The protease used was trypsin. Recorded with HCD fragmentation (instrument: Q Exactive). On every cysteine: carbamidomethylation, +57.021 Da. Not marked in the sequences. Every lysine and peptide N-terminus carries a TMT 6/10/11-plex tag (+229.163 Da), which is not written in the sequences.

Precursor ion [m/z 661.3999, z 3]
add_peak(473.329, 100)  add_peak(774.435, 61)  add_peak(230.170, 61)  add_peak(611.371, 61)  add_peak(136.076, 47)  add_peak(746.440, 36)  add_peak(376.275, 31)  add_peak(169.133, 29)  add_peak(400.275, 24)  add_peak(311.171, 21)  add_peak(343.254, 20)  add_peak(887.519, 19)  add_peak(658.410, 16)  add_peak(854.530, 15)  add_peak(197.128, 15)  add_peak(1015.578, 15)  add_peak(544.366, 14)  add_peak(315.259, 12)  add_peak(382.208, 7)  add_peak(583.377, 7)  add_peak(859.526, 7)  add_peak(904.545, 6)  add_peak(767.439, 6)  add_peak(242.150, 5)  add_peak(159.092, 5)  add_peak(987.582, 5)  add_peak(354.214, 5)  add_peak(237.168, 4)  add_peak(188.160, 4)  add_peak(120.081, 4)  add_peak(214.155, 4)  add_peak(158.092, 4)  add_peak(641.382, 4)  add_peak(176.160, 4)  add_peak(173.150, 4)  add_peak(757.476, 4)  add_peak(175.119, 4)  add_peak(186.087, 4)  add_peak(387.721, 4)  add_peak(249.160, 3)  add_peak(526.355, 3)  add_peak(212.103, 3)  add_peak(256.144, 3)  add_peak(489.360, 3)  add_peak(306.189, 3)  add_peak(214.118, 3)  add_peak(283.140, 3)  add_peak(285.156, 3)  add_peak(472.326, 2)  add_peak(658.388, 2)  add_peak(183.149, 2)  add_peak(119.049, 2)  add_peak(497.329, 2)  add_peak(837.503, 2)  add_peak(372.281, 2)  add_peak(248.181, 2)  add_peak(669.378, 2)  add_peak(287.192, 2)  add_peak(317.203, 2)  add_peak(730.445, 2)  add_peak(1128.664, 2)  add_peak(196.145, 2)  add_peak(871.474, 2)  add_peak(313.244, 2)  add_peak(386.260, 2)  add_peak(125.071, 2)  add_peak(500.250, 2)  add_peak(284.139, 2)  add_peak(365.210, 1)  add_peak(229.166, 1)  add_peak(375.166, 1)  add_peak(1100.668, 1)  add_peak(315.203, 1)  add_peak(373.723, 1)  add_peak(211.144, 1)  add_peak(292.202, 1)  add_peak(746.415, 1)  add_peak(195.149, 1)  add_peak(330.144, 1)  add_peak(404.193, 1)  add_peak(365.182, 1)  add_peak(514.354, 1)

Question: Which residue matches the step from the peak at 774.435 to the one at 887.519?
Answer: Delta = 113.084; match: leucine or isoleucine (L/I) (residue mass 113.084).

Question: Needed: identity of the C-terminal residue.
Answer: K, that is, lysine.

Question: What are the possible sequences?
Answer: LGPNYLQLPVNAPK (high, 99%)

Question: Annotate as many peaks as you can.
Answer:
376.275 y(1)
473.329 y(2)
237.168 y(2)²⁺
544.366 y(3)
658.410 y(4)
757.476 y(5)
854.530 y(6)
343.254 b(1)
400.275 b(2)
497.329 b(3)
611.371 b(4)
774.435 b(5)
887.519 b(6)
1015.578 b(7)
1128.664 b(8)
526.355 y(3)-H2O
641.382 y(4)-NH3
837.503 y(6)-NH3
315.259 a(1)
372.281 a(2)
583.377 a(4)
746.440 a(5)
859.526 a(6)
987.582 a(7)
1100.668 a(8)
158.092 int(NA-CO)
169.133 int(PV-CO)
183.149 int(LP-CO)
186.087 int(NA)
197.128 int(PV)
211.144 int(LP)
212.103 int(PN)
214.118 int(VN)
214.155 int(LQ-CO)
242.150 int(LQ)
283.140 int(NAP)
285.156 int(VNA)
311.171 int(PVN)
375.166 int(PNY)
382.208 int(PVNA)
136.076 Y immonium
230.170 cleaved tag

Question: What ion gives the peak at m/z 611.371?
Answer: m/z 611.371: b(4), the first 4 residues (LGPN), charge 1+.

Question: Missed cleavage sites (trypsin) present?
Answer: No site was missed.